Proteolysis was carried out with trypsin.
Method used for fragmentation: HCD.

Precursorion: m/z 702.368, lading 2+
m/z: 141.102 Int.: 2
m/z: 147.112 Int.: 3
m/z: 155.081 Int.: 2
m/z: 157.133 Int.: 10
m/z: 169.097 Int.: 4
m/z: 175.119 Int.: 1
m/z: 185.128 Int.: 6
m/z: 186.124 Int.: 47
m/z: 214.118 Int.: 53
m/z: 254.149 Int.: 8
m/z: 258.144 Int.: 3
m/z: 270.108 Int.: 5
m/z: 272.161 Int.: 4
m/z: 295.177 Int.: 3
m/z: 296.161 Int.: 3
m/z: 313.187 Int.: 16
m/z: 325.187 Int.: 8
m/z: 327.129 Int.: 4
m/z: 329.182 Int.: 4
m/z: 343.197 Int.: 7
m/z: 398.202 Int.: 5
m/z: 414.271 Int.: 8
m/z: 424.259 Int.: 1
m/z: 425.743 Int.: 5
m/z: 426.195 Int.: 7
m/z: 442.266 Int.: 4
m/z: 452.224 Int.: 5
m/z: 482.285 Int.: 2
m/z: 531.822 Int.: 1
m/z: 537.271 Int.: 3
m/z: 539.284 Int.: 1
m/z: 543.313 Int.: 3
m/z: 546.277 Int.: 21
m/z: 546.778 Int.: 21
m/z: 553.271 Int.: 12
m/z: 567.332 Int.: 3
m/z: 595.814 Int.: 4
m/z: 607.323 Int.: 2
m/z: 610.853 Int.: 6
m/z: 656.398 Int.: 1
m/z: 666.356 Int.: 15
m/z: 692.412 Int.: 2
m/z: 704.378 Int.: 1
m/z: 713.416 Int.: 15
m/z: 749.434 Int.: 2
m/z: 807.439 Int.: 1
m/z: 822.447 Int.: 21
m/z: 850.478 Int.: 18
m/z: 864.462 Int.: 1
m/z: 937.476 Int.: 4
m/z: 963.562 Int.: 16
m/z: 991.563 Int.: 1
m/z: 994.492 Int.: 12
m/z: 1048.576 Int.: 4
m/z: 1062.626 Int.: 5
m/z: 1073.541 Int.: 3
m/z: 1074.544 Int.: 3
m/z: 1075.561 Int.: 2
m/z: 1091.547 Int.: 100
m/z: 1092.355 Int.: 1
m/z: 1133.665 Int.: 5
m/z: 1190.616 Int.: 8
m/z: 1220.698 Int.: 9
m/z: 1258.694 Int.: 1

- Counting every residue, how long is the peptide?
  Peptide length = 14 residues.

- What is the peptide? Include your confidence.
  NVVPGDGVITGYGR
Reliability: 99%

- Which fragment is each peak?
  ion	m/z
internal-PG	155.08
y1	175.12
a2	186.12
b2	214.12
internal-VPG	254.15
internal-PGD	270.11
b3-H2O	295.18
b3-NH3	296.16
b3	313.19
internal-PGDG	327.13
internal-PGDGV	426.20
y4	452.22
y11-H2O^2	537.27
internal-PGDGVI	539.28
y11^2	546.28
y11^2+i	546.78
y5	553.27
y12^2	595.81
y6	666.36
y8	822.45
y9	937.48
y10	994.49
y11-H2O	1073.54
y11-H2O+i	1074.54
y11	1091.55
y12	1190.62
Another precursor seems to contribute: AISAVIHGLEGPIK, 2+, precursor 702.91. Ions: y1 147.11, b2 185.13, b3 272.16, b4 343.20, y4 414.27, b5 442.27, y5 543.31, y6 656.40, b7 692.41, y7 713.42, b8 749.43, y8 850.48, y9 963.56, b11 1048.58, y10 1062.63, y11 1133.67, y12 1220.70